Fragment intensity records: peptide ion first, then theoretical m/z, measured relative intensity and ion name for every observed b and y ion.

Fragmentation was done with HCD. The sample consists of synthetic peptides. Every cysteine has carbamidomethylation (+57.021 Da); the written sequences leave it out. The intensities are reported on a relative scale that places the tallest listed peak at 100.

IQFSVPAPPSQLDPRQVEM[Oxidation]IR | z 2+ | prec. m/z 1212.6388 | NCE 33
```text
175.119; 8 y1
242.150; 13 b2
288.203; 3 y2
389.218; 6 b3
476.250; 5 b4
575.319; 5 b5
841.438; 6 y14 2+
925.483; 11 y16 2+
1044.562; 100 y8
1152.605; 3 b11
1159.589; 2 y9
1380.716; 23 b13
```

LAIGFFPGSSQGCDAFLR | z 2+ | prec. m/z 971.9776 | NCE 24
```text
175.119; 3 y1
185.128; 4 b2
288.203; 2 y2
298.213; 2 b3
355.234; 4 b4
435.271; 2 y3
502.302; 11 b5
506.309; 4 y4
647.796; 29 y12 2+
649.371; 21 b6
721.330; 18 y13 2+
746.424; 1 b7
781.366; 1 y6
794.864; 2 y14 2+
803.445; 1 b8
823.375; 5 y15 2+
838.388; 5 y7
879.917; 11 y16 2+
890.477; 2 b9
915.436; 1 y17 2+
966.446; 3 y8
977.509; 1 b10
1053.478; 5 y9
1105.568; 1 b11
1140.510; 3 y10
1162.589; 1 b12
1197.532; 6 y11
1294.584; 100 y12
1322.620; 1 b13
1437.647; 1 b14
1441.653; 18 y13
1508.684; 1 b15
1588.721; 3 y14
1645.743; 4 y15
1655.752; 1 b16
1758.827; 1 y16
1768.836; 1 b17
```

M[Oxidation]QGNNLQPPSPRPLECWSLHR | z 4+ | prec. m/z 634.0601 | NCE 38
```text
175.119; 36 y1
276.101; 13 b2
312.178; 8 y2
333.123; 3 b3
425.262; 6 y3
447.166; 6 b4
512.294; 20 y4
545.612; 2 y13 3+
561.209; 36 b5
577.963; 8 y14 3+
599.295; 4 y9 2+
674.293; 8 b6
696.358; 11 y17 3+
698.373; 10 y5
717.351; 7 b13 2+
725.872; 9 y11 2+
769.388; 11 y12 2+
817.915; 66 y13 2+
858.404; 18 y6
866.441; 100 y14 2+
930.470; 6 y15 2+
1197.583; 7 y9
```

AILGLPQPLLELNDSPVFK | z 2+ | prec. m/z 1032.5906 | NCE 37
```text
147.113; 6 y1
185.128; 46 b2
294.181; 47 y2
298.213; 10 b3
355.234; 100 b4
393.250; 4 y3
468.318; 7 b5
490.302; 67 y4
577.334; 32 y5
686.380; 6 y12 2+
692.361; 10 y6
806.404; 20 y7
919.488; 21 y8
1048.531; 14 y9
1161.615; 17 y10
1274.699; 3 y11
1371.752; 47 y12
1596.863; 15 y14
```

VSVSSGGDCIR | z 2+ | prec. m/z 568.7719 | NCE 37
```text
175.119; 18 y1
187.108; 39 b2
286.176; 1 b3
288.203; 4 y2
310.645; 1 y5 2+
373.208; 1 b4
382.671; 1 y7 2+
426.187; 1 y8 2+
448.234; 28 y3
563.261; 4 y4
620.282; 11 y5
677.304; 35 y6
764.336; 50 y7
851.368; 100 y8
950.436; 22 y9
1037.468; 19 y10
```

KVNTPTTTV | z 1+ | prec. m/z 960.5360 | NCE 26
```text
443.261; 92 b4
518.282; 100 y5
619.330; 39 y6
641.362; 45 b6
733.373; 17 y7
742.409; 77 b7
843.457; 99 b8
```

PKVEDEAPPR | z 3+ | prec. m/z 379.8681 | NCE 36
```text
175.119; 78 y1
185.116; 22 y3 2+
226.155; 21 b2
272.172; 59 y2
285.150; 4 b5 2+
325.223; 9 b3
369.224; 100 y3
440.262; 29 y4
454.266; 10 b4
569.293; 11 b5
569.304; 11 y5
698.336; 4 b6
813.374; 1 y7
912.442; 1 y8
```

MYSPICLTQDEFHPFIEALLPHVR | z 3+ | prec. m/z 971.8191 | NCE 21
```text
175.119; 5 y1
295.111; 54 b2
382.143; 59 b3
479.196; 7 b4
508.299; 28 y4
592.280; 21 b5
621.383; 9 y5
646.380; 21 y11 2+
714.909; 11 y12 2+
734.467; 4 y6
752.311; 12 b6
788.443; 13 y13 2+
805.504; 7 y7
811.853; 8 b13 2+
852.965; 15 y14 2+
865.395; 22 b7
910.478; 21 y15 2+
934.547; 8 y8
974.507; 24 y16 2+
990.455; 5 b16 2+
1025.031; 80 y17 2+
1047.631; 3 y9
1054.976; 6 b17 2+
1081.573; 41 y18 2+
1094.501; 3 b9
1147.037; 3 b19 2+
1161.589; 76 y19 2+
1203.579; 6 b20 2+
1209.528; 6 b10
1218.131; 13 y20 2+
1266.657; 100 y21 2+
1291.752; 16 y11
1310.173; 77 y22 2+
1391.705; 6 y23 2+
1622.698; 3 b13
```

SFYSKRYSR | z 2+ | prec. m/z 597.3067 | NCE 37
```text
175.119; 100 y1
235.108; 77 b2
262.151; 20 y2
355.209; 20 y5 2+
398.725; 14 y6 2+
425.214; 45 y3
480.257; 21 y7 2+
553.791; 22 y8 2+
796.442; 16 y6
959.506; 18 y7
1019.495; 28 b8
```

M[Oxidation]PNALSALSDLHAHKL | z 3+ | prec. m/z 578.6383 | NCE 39
```text
132.102; 42 y1
245.095; 50 b2
260.197; 100 y2
303.180; 34 y5 2+
359.138; 25 b3
359.722; 18 y6 2+
397.256; 83 y3
417.235; 9 y7 2+
430.175; 36 b4
460.751; 21 y8 2+
468.293; 52 y4
517.293; 21 y9 2+
543.260; 18 b5
552.812; 14 y10 2+
596.328; 22 y11 2+
605.352; 55 y5
630.292; 12 b6
701.329; 12 b7
718.436; 32 y6
833.463; 17 y7
920.495; 64 y8
1033.579; 15 y9
1104.616; 14 y10
1191.648; 18 y11
```

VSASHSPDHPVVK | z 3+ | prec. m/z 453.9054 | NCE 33
```text
147.113; 29 y1
173.128; 5 y3 2+
187.108; 16 b2
221.655; 6 y4 2+
246.181; 20 y2
290.184; 6 y5 2+
442.302; 35 y4
459.707; 5 b9 2+
508.270; 15 y9 2+
551.786; 20 y10 2+
557.767; 18 b11 2+
579.361; 14 y5
587.304; 24 y11 2+
630.820; 100 y12 2+
791.441; 31 y7
878.473; 26 y8
```

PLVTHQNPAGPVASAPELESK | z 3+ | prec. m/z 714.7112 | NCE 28
```text
147.113; 17 y1
211.144; 23 b2
234.145; 20 y2
310.213; 6 b3
351.687; 7 y6 2+
363.187; 9 y3
387.206; 6 y7 2+
395.714; 56 b7 2+
444.240; 45 b8 2+
476.271; 11 y4
479.759; 23 b9 2+
508.270; 47 b10 2+
548.319; 4 b5
556.796; 19 b11 2+
564.301; 53 y11 2+
606.330; 39 b12 2+
641.849; 17 b13 2+
676.378; 16 b6
676.856; 39 y14 2+
685.365; 7 b14 2+
702.367; 100 y6
773.404; 36 y7
790.421; 50 b7
860.436; 80 y8
931.473; 91 y9
958.510; 48 b9
966.495; 6 y19 2+
998.510; 7 b20 2+
1015.532; 68 b10
1030.542; 18 y10
1127.594; 20 y11
1184.616; 38 y12
```

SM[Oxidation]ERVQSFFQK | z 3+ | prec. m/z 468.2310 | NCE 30
```text
147.113; 47 y1
235.075; 11 b2
275.171; 12 y2
374.176; 6 b6 2+
422.240; 30 y3
520.218; 6 b4
520.288; 17 y8 2+
569.308; 15 y4
584.809; 100 y9 2+
619.287; 13 b5
656.340; 33 y5
658.327; 32 y10 2+
834.377; 4 b7
```

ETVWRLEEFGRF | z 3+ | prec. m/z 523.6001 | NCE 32
```text
166.086; 11 y1
231.098; 4 b2
263.642; 2 y4 2+
379.209; 14 y3
526.277; 19 y4
527.277; 46 y8 2+
620.317; 100 y9 2+
655.320; 21 y5
669.851; 44 y10 2+
720.375; 9 y11 2+
784.362; 6 y6
897.446; 5 y7
914.473; 1 b7
```